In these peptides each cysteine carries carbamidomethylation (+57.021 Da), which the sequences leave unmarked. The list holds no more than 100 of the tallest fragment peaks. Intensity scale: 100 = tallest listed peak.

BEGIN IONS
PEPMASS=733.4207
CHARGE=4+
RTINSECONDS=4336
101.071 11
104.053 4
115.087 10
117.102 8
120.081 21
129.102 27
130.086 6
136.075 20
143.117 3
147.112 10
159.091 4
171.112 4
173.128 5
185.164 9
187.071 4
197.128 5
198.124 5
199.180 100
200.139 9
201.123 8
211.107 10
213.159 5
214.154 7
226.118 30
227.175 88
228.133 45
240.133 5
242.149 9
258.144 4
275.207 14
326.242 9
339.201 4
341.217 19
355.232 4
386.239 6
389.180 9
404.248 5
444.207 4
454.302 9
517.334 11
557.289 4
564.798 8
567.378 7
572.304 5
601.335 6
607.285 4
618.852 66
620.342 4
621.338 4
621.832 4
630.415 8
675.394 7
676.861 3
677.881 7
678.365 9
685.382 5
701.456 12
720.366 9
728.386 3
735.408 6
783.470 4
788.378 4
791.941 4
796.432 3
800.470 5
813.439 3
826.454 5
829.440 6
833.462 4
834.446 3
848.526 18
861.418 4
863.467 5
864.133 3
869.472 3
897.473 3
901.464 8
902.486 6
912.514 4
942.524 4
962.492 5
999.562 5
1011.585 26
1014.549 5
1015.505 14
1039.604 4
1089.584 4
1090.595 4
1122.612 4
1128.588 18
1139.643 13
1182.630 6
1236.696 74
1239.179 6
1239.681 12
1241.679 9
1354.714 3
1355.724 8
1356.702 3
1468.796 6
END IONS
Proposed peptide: ILVQLGETGKVTDINLPQYFAIIEKK
Confidence: secure
PTMs: none
Formula: C136H224N32O39
Theoretical neutral mass: 2929.6528 Da
Share of listed intensity explained: 75%
Organism: Homo sapiens
Measured neutral mass: 2929.654 Da
Residues whose order the peaks leave open: G6-K10, V11-D13, I14-N15
Marked peaks: 147.112: y1+, 275.207: y2+, 404.248: y3+, 517.334: y4+, 630.415: y5+, 701.456: y6+, 848.526: y7+, 1011.585: y8+, 1139.643: y9+, 1236.696: y10+, 618.852: y10++, 675.394: y11++, 1182.630: y21++, 1239.179: y22++, 826.454: y22+++, 227.175: b2+, 326.242: b3+, 454.302: b4+, 567.378: b5+, 1039.604: b10+, 677.881: b13++, 129.102: y1-H2O+, 130.086: y1-NH3+, 386.239: y3-H2O+, 1122.612: y9-NH3+, 199.180: a2+, 143.117: int LG-CO, 171.112: int LG, 173.128: int VT-CO, 185.164: int LV-CO, 187.071: int GE, 198.124: int PQ-CO, 200.139: int VQ-CO, 201.123: int VT, 213.159: int LV, 214.154: int QL-CO, 226.118: int PQ, 228.133: int VQ, 240.133: int EK-H2O, 242.149: int QL, 258.144: int EK, 339.201: int LPQ, 341.217: int LVQ, 389.180: int PQY, 444.207: int TDIN, 607.285: int PQYFA, 720.366: int PQYFAI, 101.071: Q immonium, 120.081: F immonium, 136.075: Y immonium, 1239.681: y22++ isotope

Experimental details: Species of origin: Homo sapiens. Protease for the digest: trypsin. The data were collected using HCD fragmentation.